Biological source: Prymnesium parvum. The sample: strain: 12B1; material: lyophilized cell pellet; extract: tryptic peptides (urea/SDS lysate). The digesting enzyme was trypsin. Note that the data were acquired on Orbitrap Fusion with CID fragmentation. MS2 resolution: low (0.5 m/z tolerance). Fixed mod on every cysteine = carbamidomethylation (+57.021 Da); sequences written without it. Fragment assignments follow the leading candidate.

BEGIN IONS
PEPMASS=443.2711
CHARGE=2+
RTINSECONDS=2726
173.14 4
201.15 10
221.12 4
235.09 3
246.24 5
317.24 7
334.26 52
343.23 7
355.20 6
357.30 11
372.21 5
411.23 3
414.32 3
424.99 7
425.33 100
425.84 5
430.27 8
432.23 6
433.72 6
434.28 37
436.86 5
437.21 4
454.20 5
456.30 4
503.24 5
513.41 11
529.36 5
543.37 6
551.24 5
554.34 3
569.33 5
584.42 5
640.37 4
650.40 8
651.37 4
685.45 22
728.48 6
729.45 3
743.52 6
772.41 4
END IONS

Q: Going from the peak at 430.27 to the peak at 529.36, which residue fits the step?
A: A residue mass of 99.07, that of valine (V), matches the observed gap of 99.09.

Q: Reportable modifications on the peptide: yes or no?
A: No, there is none to report.

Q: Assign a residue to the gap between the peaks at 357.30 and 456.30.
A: The gap is 99.00, which matches valine (V), residue mass 99.07.

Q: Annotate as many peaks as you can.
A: 357.30 is y3, 456.30 is y4, 513.41 is y5, 584.42 is y6, 685.45 is y7, 343.23 is y7++, 772.41 is y8, 201.15 is b2, 430.27 is b5, 529.36 is b6, 334.26 is y7-H2O++, 355.20 is b4-H2O, 173.14 is a2, 434.28 is precursor-H2O++

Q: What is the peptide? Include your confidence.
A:
1. LSTAGVPLK, 99%

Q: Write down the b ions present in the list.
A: b2, b5 and b6.

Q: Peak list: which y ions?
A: y3, y4, y5, y6, y7 and y8.

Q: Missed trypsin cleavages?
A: Zero.